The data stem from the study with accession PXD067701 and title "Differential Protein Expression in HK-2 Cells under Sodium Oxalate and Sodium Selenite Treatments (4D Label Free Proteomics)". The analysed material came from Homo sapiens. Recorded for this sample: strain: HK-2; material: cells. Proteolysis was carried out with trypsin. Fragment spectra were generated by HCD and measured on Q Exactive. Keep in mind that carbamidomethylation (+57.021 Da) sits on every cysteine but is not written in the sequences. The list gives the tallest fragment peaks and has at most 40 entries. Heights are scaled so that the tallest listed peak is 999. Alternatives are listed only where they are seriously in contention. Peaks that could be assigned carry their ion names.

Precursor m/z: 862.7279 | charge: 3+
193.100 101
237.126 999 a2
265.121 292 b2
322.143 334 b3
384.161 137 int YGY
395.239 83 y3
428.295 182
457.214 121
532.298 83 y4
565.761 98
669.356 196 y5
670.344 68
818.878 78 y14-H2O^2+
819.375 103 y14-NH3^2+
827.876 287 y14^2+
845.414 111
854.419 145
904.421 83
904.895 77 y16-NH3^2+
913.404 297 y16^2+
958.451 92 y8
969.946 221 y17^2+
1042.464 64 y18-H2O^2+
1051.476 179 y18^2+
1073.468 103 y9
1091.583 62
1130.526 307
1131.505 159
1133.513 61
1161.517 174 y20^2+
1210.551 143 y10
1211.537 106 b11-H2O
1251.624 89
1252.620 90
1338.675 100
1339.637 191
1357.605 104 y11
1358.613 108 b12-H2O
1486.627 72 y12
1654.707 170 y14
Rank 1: TYGYYLGNPAEFHDSSDHHTFK 99%
Modified residues: none
Mass error: +14.3 ppm
Explained intensity: 70%
Source protein: Reticulocalbin-1 (RCN1, Q15293)
Residues: 144-165
Taxon: Homo sapiens
Neutral mass: 2585.162 Da
Specificity: one end was not made by the enzyme